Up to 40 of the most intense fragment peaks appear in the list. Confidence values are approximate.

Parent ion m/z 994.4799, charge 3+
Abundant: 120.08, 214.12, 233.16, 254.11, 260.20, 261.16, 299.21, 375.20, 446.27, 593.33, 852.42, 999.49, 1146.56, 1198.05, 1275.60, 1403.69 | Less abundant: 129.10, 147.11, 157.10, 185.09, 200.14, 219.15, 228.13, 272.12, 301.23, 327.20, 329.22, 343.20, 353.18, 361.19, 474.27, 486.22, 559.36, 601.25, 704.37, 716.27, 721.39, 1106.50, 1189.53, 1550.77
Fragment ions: 147.11 is y1+ | 260.20 is y2+ | 446.27 is y4+ | 593.33 is y5+ | 721.39 is y6+ | 852.42 is y7+ | 999.49 is y8+ | 1146.56 is y9+ | 1275.60 is y10+ | 1403.69 is y11+ | 1550.77 is y12+ | 1198.05 is y20++ | 261.16 is b2+ | 474.27 is b5+ | 129.10 is y1-H2O+ | 704.37 is y6-NH3+ | 1189.53 is y20-NH3++ | 233.16 is a2+ | 157.10 is internal VG | 185.09 is internal PS | 214.12 is internal VGG | 228.13 is internal GGI | 254.11 is internal PSS-H2O | 272.12 is internal PSS | 327.20 is internal VGGI | 361.19 is internal FVGG | 486.22 is internal PSSVD | 601.25 is internal PSSVDD | 120.08 is F immonium
Interpretation: IFVGGIPSSVDDDEFKEFFMQFGELK, probability 0.99
Mods: none
Molecular formula: C139H201N29O42S
Monoisotopic mass: 2980.4205 Da
Precursor mass error: -0.9 ppm
Cleavages seen: 14 of 25
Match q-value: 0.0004
Precursor neutral mass: 2980.418 Da
Order not fixed by the main ion series: I1-F2, V3-G5, P7-E14, G23-E24

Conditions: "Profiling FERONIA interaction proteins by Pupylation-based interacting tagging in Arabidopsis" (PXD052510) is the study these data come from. The material is from Arabidopsis thaliana. Sample conditions: strain: Col-0; extract: anti-FLAG immunoprecipitation of pupylated proteins. Digest: trypsin. Instrument used: Orbitrap Fusion Lumos. Fragmentation used: HCD.